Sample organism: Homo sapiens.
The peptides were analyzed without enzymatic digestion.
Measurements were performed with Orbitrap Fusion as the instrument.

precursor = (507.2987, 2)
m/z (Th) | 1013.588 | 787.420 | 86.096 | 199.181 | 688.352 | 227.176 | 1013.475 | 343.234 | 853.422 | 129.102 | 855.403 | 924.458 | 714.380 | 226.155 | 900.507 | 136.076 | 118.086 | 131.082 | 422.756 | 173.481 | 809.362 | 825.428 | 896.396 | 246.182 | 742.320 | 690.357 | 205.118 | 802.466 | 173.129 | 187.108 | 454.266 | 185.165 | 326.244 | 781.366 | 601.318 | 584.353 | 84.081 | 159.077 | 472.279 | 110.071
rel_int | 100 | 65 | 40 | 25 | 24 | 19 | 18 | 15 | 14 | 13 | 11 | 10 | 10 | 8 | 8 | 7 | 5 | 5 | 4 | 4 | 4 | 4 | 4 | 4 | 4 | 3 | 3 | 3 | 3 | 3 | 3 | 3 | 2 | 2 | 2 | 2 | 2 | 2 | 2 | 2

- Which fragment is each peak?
  Imm-K-NH3 84.081
Imm-L/I 86.096
y1 118.086
internal VS 187.108
a2 199.181
internal PK 226.155
b2 227.176
y2 246.182
b3 326.244
y3 343.234
y4-H2O 454.266
y4 472.279
y5 601.318
y6 688.352
y7 787.420
y8 900.507
p 1013.588

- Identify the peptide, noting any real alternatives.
  1. LLVSEEPKV | high